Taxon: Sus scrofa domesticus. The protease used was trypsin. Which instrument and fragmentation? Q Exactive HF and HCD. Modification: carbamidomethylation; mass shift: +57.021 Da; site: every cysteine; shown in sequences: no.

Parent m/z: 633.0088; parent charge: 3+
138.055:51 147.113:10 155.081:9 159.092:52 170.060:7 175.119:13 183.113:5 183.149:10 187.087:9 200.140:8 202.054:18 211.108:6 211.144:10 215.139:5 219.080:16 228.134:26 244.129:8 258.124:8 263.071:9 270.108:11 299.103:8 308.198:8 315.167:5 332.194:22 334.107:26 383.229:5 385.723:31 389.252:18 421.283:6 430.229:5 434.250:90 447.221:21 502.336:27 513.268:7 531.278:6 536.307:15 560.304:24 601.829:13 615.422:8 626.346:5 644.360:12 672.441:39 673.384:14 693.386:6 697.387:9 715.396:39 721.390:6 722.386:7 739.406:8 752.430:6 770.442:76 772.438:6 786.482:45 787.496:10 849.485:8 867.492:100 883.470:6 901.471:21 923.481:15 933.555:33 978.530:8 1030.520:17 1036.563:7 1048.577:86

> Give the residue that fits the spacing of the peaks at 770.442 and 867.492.
The residue matching the gap of 97.050 is proline (P), residue mass 97.053.

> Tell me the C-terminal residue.
It is lysine (K).

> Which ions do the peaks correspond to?
147.11 y1 +K | 332.19 y4 +GGA | 447.22 y5 +D | 560.30 y6 +I | 673.38 y7 +L | 770.44 y8 +P | 385.72 y8^2 | 867.49 y9 +P | 434.25 y9^2 | 244.13 b2 +KD | 430.23 b4 +SV | 531.28 b5 +T | 644.36 b6 +L | 715.40 b7 +A | 901.47 b8 +W | 1030.52 b9 +E | 200.14 y2-18 | 315.17 y4-17 | 752.43 y8-18 | 849.49 y9-18 | 978.53 y10-18 | 513.27 b5-18 | 626.35 b6-18 | 697.39 b7-18 | 883.47 b8-18 | 183.15 int(PL-28) | 211.14 int(PL) | 215.14 int(TL) | 258.12 int(AW) | 308.20 int(PPL) | 421.28 int(PPLI) | 536.31 int(PPLID) | 159.09 imm(W)

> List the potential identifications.
#1 KDSVTLAWEPPLIDGGAK 0.99
Probably co-isolated: AM[Oxidation]DFNGILTIR (2+), giving 175.12 y1 | 219.08 b2 | 334.11 b3 | 389.25 y3 | 502.34 y4 | 615.42 y5 | 672.44 y6 | 786.48 y7 | 933.56 y8 | 1048.58 y9